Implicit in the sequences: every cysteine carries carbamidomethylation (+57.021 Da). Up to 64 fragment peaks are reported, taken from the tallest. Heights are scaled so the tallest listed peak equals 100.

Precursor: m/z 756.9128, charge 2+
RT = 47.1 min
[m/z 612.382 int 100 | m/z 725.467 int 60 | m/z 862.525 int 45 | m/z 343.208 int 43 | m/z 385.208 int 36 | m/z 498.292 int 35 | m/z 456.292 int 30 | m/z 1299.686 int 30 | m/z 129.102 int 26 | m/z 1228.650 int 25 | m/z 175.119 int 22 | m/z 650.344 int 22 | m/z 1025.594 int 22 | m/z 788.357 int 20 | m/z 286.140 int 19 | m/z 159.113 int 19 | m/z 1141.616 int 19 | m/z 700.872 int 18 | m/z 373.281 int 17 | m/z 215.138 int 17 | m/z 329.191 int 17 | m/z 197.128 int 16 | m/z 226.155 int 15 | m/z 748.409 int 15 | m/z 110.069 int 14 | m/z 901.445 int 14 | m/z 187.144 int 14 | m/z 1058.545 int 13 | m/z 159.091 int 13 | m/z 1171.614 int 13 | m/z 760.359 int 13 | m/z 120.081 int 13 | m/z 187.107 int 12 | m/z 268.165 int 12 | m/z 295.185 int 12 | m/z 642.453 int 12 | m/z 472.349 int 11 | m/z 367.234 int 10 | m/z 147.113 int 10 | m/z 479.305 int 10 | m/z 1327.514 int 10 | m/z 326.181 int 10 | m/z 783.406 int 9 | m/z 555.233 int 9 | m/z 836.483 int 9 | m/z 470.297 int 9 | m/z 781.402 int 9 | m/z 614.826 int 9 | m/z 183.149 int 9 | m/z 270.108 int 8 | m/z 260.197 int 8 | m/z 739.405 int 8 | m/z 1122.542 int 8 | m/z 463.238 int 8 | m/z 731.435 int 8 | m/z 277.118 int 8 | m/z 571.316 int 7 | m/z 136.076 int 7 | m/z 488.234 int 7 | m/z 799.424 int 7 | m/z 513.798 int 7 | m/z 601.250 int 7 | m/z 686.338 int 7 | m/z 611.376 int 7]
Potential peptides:
  LTASDYHLGVLPAR - 99%
Modified residues: none; Calculated monoisotopic mass: 1511.8096 Da; From protein: Vps41 beta-propeller domain-containing protein (SMACR_07507, A0A8S8ZB61); Location: 564-577; Taxon: Sordaria macrospora; Precursor neutral mass: 1511.811 Da; Residues whose order the peaks leave open: L1-T2, A3-D5, G9-V10, P12-A13
Identified fragments:
mz,ion
175.119,y1
343.208,y3
456.292,y4
612.382,y6
725.467,y7
862.525,y8
1025.594,y9
215.138,b2
488.234,b5
788.357,b7
901.445,b8
326.181,y3-NH3
197.128,b2-H2O
268.165,b3-H2O
187.144,a2
760.359,a7
367.234,int. GVLP
136.076,imm Y

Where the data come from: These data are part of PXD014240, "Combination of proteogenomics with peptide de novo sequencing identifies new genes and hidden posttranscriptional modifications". Species of origin: Sordaria macrospora. Recorded for this sample: strain: R19027 (wild type); genotype: wild type; genome: PRJNA391581; material: mycelium; time: 7 days; medium: BMM liquid medium; method: trypsin digestion, pH 8. The digest was prepared with trypsin.